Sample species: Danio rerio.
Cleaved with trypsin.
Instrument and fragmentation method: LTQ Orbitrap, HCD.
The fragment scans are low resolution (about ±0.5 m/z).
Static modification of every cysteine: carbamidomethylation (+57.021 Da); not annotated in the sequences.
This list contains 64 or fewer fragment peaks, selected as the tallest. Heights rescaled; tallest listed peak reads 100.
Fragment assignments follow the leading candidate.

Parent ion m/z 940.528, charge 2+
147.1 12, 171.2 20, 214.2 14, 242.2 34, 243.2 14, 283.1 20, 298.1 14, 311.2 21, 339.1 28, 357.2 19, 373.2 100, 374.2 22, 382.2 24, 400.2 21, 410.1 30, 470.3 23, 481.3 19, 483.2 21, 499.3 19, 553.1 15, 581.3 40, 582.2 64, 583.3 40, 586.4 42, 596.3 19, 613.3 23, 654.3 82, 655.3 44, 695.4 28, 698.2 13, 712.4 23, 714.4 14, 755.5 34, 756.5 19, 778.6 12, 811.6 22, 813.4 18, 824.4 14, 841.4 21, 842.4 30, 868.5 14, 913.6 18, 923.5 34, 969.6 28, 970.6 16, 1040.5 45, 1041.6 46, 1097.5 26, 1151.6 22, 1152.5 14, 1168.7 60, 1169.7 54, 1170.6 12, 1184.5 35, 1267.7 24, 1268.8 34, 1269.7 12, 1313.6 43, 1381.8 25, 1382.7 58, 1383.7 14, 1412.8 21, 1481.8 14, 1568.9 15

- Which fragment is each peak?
  373.2 y(3), 654.3 y(6), 1168.7 y(11), 1169.7 y(11) 13C, 1040.5 y(10), 655.3 y(6) 13C, 755.5 y(7), 242.2 b(3), 695.4 b(8)-17, 969.6 y(9), 1381.8 y(13), 382.2 b(5)-18, 1267.7 y(12), 613.3 b(7), 712.4 b(8), 1151.6 y(11)-17, 374.2 y(3) 13C, 400.2 b(5), 171.2 b(2), 481.3 b(6)-18, 499.3 b(6), 756.5 y(7) 13C, 596.3 b(7)-17, 970.6 y(9) 13C, 1152.5 y(11)-17 13C, 214.2 a(3), 868.5 y(8), 147.1 y(1)

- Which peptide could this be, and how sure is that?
  VAAASVNVQATITPALPEK (98%)

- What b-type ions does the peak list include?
  b2, b3, b5, b6, b7 and b8.